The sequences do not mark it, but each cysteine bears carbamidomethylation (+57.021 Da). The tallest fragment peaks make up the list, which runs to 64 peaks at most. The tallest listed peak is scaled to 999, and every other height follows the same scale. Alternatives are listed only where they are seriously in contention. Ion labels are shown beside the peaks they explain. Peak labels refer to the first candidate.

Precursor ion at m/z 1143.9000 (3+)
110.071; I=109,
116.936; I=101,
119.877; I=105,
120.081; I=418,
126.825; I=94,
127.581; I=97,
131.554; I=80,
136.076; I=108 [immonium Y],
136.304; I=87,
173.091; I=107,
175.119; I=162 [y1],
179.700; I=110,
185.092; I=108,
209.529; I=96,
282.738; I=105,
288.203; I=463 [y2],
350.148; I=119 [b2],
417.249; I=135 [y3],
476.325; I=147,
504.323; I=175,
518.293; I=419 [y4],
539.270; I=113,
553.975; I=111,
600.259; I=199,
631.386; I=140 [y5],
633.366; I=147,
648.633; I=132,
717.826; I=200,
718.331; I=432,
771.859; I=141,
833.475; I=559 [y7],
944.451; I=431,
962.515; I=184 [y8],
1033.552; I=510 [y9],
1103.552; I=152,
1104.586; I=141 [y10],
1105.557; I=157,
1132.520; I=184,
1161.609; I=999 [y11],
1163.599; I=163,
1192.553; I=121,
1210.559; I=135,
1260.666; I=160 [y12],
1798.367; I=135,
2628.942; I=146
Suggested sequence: YWSQQIEESTTVVTTQSAEVGAAETTLTELR selected as M+1
Estimated probability: 0.85
Elemental formula: C147H234N38O56; Intensity explained: 45%; Protein: Keratin, type I cytoskeletal 18 (KRT18, P05783); Taxon: Homo sapiens

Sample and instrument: The sample analysed here came from Homo sapiens. Recorded for this sample: material: prostate tissue, formalin-fixed paraffin-embedded; method: Super-SILAC spike-in standard, SAX fractionation, Q Exactive; extract: whole cell protein extract, FASP digest. The peptides come from proteins digested with trypsin. Tandem mass spectra were obtained by HCD.